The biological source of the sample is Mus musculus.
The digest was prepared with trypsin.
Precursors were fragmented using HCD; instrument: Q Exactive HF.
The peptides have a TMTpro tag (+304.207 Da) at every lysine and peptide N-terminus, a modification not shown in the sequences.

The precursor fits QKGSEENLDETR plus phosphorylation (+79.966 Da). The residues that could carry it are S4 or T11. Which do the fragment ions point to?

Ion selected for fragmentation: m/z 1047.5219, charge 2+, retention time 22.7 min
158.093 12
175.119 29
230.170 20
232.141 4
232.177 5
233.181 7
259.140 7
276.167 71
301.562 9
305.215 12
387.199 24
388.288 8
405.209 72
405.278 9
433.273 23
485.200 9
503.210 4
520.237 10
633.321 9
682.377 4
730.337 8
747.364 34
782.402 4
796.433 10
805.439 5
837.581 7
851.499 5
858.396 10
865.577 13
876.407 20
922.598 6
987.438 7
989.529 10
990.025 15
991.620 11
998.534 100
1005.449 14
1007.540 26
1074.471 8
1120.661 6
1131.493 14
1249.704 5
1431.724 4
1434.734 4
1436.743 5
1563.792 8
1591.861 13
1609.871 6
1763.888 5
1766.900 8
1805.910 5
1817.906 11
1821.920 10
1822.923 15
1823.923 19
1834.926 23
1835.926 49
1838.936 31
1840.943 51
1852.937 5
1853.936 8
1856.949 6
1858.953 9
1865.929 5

With the modification at S4, the peptide reads QKGS[Phospho]EENLDETR. On the basis of y2 at 276.167, y3 at 405.209 and y6 at 747.364, the site that fits is S4, not T11.

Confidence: 99%
Ions assigned: 175.119 -> y1 | 276.167 -> y2 | 405.209 -> y3 | 520.237 -> y4 | 633.321 -> y5 | 747.364 -> y6 | 876.407 -> y7 | 1005.449 -> y8 | 433.273 -> b1 | 865.577 -> b2 | 922.598 -> b3 | 158.093 -> y1-NH3 | 259.140 -> y2-NH3 | 387.199 -> y3-H2O | 503.210 -> y4-NH3 | 730.337 -> y6-NH3 | 858.396 -> y7-H2O | 987.438 -> y8-H2O | 1074.471 -> y9-H3PO4 | 1131.493 -> y10-H3PO4 | 1563.792 -> y11-H3PO4 | 782.402 -> y11-H3PO4^2+ | 991.620 -> b4-H3PO4 | 1120.661 -> b5-H3PO4 | 1249.704 -> b6-H3PO4 | 682.377 -> b7-H3PO4^2+ | 1591.861 -> b9-H3PO4 | 796.433 -> b9-H3PO4^2+ | 405.278 -> a1 | 837.581 -> a2 | 998.534 -> p-H3PO4^2+ | 305.215 -> tag ion